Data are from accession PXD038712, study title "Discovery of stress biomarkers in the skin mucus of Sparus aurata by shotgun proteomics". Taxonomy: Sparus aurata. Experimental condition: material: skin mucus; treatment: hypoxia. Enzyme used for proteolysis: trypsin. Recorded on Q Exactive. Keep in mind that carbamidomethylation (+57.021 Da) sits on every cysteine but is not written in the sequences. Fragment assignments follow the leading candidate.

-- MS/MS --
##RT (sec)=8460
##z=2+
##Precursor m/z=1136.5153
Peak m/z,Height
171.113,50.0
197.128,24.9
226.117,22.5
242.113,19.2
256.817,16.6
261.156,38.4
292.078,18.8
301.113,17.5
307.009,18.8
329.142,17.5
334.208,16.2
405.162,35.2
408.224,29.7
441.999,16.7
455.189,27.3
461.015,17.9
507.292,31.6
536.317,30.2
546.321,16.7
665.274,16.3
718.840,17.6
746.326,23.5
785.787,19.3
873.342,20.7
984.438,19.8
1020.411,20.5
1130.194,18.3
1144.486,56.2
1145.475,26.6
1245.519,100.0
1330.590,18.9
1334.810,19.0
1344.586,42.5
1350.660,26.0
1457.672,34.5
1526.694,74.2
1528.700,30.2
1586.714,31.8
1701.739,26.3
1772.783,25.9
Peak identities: 261.156 (y2) | 408.224 (y3) | 507.292 (y4) | 1144.486 (y9) | 1330.590 (y10) | 1526.694 (y12) | 746.326 (b8) | 242.113 (b3-H2O)
Putative IDs:
- TSAGNSLDPVWDDEMFVFNK [good]
Mods: none | Monoisotopic mass: 2271.0154 Da | Bond coverage: 6 of 19 | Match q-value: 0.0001 | Order taken from the database: T1-D8, P9-V10, D12-F16, N19-K20